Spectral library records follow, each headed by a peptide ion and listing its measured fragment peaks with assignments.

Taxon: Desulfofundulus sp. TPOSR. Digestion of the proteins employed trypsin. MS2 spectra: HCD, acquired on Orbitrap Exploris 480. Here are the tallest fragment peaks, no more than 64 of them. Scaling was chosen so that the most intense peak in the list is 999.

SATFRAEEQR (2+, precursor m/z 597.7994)
101.071 174 imm(Q)
112.088 140 imm(R-NH3)
115.087 58
116.070 59
129.103 126
131.082 256 a2
147.113 59
158.093 68 y1-NH3
159.077 192 b2
175.119 464 y1
209.104 103
223.108 368
249.123 56 int TF
259.077 64
260.125 122 b3
266.124 57
277.655 88
286.153 71 y2-NH3
303.179 969 y2
323.148 104
332.196 85
358.234 941
366.197 67
373.118 87
379.160 84
389.216 542
394.184 292
416.230 80
432.222 160 y3
451.207 146
457.253 84
463.711 192
468.239 56 y7 2+
469.219 187
498.322 105
510.250 84 y8-NH3 2+
510.745 55 b9 2+
526.311 385
534.303 176
554.305 999
561.267 81 y4
562.276 295
563.289 222
575.786 177
579.304 327
580.297 179
580.778 119
582.795 121
588.789 287 precursor-H2O 2+
589.289 356 precursor-NH3 2+
632.302 263 y5
633.297 73
763.377 217 b7
771.384 273 y6-NH3
816.370 123
864.427 226 a8
875.433 67
892.420 938 b8
918.449 236 y7-NH3
927.402 56
992.500 67
1019.502 225 y8-NH3
1020.480 382 b9
1038.494 88
Estimated probability: 0.99